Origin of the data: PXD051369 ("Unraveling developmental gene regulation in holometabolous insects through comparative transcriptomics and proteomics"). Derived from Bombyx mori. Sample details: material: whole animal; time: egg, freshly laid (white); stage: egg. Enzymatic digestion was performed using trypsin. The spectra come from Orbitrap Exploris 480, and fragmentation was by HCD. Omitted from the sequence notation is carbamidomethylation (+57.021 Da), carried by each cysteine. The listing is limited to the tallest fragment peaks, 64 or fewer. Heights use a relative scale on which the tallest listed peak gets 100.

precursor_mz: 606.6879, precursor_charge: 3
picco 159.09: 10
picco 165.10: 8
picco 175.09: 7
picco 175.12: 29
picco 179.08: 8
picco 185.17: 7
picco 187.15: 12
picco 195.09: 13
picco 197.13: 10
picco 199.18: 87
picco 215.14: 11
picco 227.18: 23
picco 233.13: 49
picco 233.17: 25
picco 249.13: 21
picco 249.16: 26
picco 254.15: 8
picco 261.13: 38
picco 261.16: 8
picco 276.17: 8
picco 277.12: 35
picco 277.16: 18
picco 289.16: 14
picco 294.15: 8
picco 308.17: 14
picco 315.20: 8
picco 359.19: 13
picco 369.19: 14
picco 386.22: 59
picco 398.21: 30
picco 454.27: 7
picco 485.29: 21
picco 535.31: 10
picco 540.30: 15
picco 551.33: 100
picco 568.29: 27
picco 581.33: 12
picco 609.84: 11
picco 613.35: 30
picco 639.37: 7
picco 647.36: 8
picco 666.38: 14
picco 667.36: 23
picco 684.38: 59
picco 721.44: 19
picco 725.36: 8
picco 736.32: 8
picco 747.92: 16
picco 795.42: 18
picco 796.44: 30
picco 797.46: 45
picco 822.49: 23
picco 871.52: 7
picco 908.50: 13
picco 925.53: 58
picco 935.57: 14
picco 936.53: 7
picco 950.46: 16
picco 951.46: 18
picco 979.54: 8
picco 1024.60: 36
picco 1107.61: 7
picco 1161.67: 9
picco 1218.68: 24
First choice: LLPYIGHVQIAQVPNR (prob. 99%)
PTMs: none
Bond coverage: 14 of 15
Observed mass: 1817.042 Da
Order not shown by the fragments: none
Interpreted peaks: [(199.18, "a2"), (684.38, "y6"), (386.22, "y3"), (925.53, "y8"), (233.13, "PY-28 internal"), (797.46, "y7"), (261.13, "PY internal"), (1024.60, "y9"), (613.35, "y5"), (796.44, "y14^2"), (175.12, "y1"), (568.29, "PYIGH internal"), (249.16, "YI-28 internal"), (1218.68, "y11"), (227.18, "b2"), (667.36, "y6-17"), (485.29, "y4"), (277.16, "YI internal"), (747.92, "y13^2"), (308.17, "IGH internal"), (369.19, "y3-17"), (666.38, "y12^2"), (289.16, "y2"), (195.09, "GH internal"), (908.50, "y8-17"), (581.33, "y10^2"), (609.84, "y11^2"), (197.13, "VP internal"), (1161.67, "y10")]